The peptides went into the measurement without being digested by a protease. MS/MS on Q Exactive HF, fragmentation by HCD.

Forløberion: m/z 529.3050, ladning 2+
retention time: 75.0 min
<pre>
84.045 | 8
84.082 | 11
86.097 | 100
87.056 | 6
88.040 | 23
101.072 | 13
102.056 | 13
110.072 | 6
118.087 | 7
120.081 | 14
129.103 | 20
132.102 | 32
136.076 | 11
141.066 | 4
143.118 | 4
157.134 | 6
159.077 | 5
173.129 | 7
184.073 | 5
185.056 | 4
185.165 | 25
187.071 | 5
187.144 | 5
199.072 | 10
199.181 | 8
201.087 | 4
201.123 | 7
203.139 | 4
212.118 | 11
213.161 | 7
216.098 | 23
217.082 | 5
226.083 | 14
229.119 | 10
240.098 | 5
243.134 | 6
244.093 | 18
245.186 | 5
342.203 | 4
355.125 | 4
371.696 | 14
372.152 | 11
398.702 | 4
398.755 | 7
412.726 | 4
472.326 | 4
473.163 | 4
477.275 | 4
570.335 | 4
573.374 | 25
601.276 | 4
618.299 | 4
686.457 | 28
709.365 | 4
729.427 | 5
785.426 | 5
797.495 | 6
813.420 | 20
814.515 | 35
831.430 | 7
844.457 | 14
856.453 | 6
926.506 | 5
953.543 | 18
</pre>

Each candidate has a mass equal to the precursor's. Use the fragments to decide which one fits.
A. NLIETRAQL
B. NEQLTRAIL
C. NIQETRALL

Option B. Matched fragment ions of the b and y series: 2 for A, 11 for B and 7 for C.

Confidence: 99%
Peak annotations:
| m/z | ion |
|---|---|
| 86.097 | L/I immonium |
| 814.515 | y7 |
| 132.102 | y1 |
| 686.457 | y6 |
| 573.374 | y5 |
| 216.098 | a2 |
| 813.420 | b7 |
| 244.093 | b2 |
| 226.083 | b2-H2O |
| 371.696 | b6²⁺ |
| 101.072 | Q immonium |
| 102.056 | E immonium |
| 372.152 | b3 |
| 84.045 | E-H2O immonium |
| 398.755 | y7-H2O²⁺ |
| 797.495 | y7-NH3 |
| 87.056 | a1 |
| 926.506 | b8 |
| 785.426 | a7 |
| 245.186 | y2 |
| 472.326 | y4 |
| 398.702 | b7-NH3²⁺ |
| 355.125 | b3-NH3 |